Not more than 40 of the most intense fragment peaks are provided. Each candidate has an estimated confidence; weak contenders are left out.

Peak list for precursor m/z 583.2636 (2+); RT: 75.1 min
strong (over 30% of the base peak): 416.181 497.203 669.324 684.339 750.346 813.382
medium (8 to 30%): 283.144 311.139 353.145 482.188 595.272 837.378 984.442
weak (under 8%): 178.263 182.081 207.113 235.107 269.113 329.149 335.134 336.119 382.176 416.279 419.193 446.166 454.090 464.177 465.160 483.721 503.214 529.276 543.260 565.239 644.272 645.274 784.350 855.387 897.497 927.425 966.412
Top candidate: FYADPGVSFY [98%]
Mods: none; Elemental formula: C58H72N10O16; Calculated monoisotopic mass: 1164.5128 Da; Mass error: -0.1 ppm; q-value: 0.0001
Fragment annotation: y1 at 182.081, internal YA-CO at 207.113, internal YA at 235.107, a2 at 283.144, b2 at 311.139, y2 at 329.149, b3 at 382.176, y3 at 416.181, b4 at 497.203, y6 at 669.324, b7 at 750.346, y7 at 784.350, b8 at 837.378, y8 at 855.387, b9 at 984.442
Likely also present: YFPYLENGY (2+), giving y3 at 353.145, y4 at 482.188, y5 at 595.272, b5 at 684.339, b6 at 813.382, b7 at 927.425

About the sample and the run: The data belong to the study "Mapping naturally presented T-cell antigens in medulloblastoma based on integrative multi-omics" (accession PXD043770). The sample comes from Homo sapiens. No digest: the peptides were measured without adding a protease. Spectra from Orbitrap Fusion Lumos, fragmentation method CID.